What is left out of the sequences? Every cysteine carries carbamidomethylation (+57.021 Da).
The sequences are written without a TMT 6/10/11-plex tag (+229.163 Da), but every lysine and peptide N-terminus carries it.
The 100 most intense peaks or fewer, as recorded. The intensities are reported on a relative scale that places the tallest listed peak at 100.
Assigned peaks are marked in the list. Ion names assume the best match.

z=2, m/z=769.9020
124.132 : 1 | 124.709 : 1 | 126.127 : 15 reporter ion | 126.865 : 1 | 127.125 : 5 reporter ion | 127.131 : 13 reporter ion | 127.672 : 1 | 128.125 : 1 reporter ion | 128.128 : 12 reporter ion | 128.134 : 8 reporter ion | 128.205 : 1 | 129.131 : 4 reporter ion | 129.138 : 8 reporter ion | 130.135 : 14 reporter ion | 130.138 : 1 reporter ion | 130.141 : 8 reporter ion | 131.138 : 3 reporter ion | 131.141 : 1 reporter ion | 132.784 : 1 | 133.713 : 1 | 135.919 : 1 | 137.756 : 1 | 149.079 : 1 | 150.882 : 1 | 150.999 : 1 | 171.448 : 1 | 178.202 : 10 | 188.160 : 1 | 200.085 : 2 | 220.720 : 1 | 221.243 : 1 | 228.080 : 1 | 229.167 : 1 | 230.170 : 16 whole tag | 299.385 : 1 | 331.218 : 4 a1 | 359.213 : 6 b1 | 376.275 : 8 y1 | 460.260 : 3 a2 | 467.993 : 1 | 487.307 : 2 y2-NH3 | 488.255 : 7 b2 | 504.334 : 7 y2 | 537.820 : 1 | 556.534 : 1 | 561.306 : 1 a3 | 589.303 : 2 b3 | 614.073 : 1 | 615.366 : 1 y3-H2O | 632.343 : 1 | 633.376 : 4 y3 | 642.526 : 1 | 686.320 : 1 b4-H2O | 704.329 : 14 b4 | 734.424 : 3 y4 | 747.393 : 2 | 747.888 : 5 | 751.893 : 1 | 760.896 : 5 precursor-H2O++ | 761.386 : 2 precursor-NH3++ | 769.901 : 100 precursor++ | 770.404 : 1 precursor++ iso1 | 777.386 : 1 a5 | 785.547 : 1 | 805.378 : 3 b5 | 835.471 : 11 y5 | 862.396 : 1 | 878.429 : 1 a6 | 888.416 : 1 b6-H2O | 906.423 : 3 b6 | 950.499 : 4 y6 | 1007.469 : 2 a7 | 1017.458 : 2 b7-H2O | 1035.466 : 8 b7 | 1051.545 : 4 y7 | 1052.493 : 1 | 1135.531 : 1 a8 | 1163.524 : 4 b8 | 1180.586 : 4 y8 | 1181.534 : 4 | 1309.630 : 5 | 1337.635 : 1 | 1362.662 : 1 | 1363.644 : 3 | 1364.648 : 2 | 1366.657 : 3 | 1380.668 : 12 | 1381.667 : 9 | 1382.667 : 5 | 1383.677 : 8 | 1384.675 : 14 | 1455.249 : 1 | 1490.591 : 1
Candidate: EETDTTEQK - very high, 99%
Theoretical neutral mass: 1537.7877 Da | Precursor error: +1.1 ppm | Explained intensity: 75% | Residues the ladder does not order: none

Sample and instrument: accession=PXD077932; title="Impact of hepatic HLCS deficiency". Derived from Mus musculus. Experimental condition: run type: fraction series; material: liver; genotype: Hlcs floxed; time: 24 h fasted; tmt mix: eGFP-injected control and iCre-injected Hlcs liver knockout; fraction: 16. Protein digestion was performed with trypsin. Instrument and fragmentation method: Orbitrap Fusion Lumos, HCD.